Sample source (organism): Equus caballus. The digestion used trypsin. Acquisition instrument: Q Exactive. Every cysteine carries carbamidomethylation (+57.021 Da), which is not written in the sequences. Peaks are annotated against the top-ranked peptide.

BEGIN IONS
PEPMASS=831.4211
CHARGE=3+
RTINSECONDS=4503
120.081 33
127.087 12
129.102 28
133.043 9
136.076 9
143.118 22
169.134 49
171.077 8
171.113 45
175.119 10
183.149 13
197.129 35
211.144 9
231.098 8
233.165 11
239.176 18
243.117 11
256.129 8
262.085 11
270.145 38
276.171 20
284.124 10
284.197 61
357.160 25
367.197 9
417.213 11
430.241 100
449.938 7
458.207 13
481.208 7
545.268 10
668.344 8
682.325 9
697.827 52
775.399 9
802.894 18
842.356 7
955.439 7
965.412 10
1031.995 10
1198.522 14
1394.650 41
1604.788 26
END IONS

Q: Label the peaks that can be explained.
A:
120.081  imm(F)
133.043  imm(C(cam))
143.118  a2
169.134  int. PV-CO
171.113  b2
175.119  y1
183.149  int. PL-CO
197.129  int. PV
211.144  int. PL
256.129  int. PAS
262.085  int. CT
284.124  int. DPA
284.197  b3
357.160  int. PVC
430.241  y4
458.207  int. PVCT
545.268  y5
668.344  int. PVCTPL
682.325  y6
697.827  y13(2+)
802.894  y15(2+)
842.356  y7
955.439  y8
1198.522  y11
1394.650  y13
1604.788  y15

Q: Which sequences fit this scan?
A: GLLFPVCTPLPVGGELCHDPASR
Confidence: confident, 99%

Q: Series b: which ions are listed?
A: b2 and b3.

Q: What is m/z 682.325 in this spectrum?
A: For m/z 682.325, the assignment is y6: the last 6 residues (HDPASR), charge 1+.

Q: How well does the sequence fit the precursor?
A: The error is +2.5 ppm relative to the theoretical m/z of 831.4190.

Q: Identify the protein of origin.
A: Dickkopf-related protein 3 (DKK3, F6WE78), residues 343 to 365.